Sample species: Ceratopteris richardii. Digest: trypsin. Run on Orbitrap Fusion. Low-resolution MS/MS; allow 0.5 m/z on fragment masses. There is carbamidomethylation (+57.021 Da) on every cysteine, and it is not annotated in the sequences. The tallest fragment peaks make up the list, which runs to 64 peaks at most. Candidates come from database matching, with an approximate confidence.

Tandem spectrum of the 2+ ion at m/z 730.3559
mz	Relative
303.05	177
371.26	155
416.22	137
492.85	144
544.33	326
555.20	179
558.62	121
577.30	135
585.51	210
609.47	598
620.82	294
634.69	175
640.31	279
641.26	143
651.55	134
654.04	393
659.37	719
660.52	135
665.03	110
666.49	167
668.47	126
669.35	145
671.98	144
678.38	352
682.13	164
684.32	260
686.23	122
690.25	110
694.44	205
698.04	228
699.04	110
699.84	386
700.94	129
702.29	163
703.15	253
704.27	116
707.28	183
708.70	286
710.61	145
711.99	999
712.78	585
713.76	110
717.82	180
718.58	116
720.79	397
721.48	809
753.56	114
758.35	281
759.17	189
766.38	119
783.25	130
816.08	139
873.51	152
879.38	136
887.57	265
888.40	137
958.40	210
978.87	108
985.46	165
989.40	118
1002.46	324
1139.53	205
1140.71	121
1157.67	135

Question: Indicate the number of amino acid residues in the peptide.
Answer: 12 residues in total.

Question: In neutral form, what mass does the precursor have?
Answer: Result 1458.697 Da; calc: (m/z − 1.00728) × 2.

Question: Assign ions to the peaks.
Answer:
ion	m/z
y2	303.05
y3	416.22
y4	544.33
b5-H2O	555.20
y10 2+	609.47
y5	659.37
y5 M+1	660.52
b6-H2O	684.32
b6	702.29
prec-H2O 2+	721.48
y6	758.35
y7	887.57
y7 M+1	888.40
y8-NH3	985.46
y8	1002.46
b10-H2O	1139.53
b10-H2O M+1	1140.71
b10	1157.67

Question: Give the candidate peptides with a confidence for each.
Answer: {"ELSQDEVDQLQR": "99%"}

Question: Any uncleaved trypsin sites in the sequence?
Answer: No.

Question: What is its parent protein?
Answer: CBS domain-containing protein (KP509_06G023200, A0A8T2UIQ2), residues 316 to 327.

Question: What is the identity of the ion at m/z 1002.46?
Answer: Peak at m/z 1002.46, assigned y8: the last 8 residues (DEVDQLQR), charge 1+.

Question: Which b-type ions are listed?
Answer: b6 and b10.